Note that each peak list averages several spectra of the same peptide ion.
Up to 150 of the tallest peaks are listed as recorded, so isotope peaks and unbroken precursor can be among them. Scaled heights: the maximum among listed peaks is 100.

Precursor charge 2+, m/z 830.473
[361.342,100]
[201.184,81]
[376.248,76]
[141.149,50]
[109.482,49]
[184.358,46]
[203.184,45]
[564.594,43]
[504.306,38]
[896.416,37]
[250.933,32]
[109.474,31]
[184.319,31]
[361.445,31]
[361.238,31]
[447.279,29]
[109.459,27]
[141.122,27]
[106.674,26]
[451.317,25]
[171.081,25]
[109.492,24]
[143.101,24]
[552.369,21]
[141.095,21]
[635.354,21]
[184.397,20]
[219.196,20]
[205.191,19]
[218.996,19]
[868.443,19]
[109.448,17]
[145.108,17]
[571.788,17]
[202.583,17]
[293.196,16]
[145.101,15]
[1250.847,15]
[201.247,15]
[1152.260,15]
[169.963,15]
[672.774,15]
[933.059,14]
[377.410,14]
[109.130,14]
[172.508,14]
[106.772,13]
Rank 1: (itraq8)-AAGMTC(cam)IVTK(itraq8) [99%]
Chemical formula: C57[13C]14H126N18[15N]2O20S2; Calculated monoisotopic mass: 1658.9309 Da; Matched intensity: 19%; Bond coverage: 7 of 9; Stretches of unproven order: T5-C6, I7-V8
Peak identities:
b1	376.248
b2	447.279
y1	451.317
b3	504.306
y2	552.369
b4	635.354
b6	896.416

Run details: The material is from Arabidopsis thaliana. Fragmentation | HCD.